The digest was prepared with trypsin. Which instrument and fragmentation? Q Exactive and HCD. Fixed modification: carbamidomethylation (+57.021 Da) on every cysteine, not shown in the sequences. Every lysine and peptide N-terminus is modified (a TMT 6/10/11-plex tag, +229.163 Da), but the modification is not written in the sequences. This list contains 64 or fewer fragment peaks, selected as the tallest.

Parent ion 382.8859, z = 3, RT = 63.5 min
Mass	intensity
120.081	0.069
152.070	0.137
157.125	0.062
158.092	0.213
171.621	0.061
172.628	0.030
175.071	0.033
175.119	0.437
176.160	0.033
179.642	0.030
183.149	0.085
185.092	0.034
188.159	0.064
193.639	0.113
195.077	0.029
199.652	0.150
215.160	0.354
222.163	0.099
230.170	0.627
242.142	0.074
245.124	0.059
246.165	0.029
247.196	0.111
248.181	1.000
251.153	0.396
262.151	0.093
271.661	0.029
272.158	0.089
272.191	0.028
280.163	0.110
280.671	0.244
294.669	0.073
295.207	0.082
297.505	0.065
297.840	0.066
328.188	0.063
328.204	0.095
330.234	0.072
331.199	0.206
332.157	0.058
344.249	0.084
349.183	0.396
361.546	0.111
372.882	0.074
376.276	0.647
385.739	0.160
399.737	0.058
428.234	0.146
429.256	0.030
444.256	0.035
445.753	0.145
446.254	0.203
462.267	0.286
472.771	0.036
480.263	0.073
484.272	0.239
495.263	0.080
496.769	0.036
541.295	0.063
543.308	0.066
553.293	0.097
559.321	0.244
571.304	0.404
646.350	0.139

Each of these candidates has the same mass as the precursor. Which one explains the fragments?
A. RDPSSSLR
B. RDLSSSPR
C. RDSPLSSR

Choose C, RDSPLSSR.

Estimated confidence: almost certain
Peak identities: intact tag (230.170) | y1 (175.119) | b3-NH3 (571.304) | b2++ (251.153) | y3 (349.183) | y4 (462.267) | y5 (559.321) | b2-NH3 (484.272) | y1-NH3 (158.092) | y6 (646.350) | b1++ (193.639) | y5++ (280.163) | y2 (262.151) | b3++ (294.669) | y2-NH3 (245.124) | y3-NH3 (332.157) | b5++ (399.737) | y4-H2O (444.256)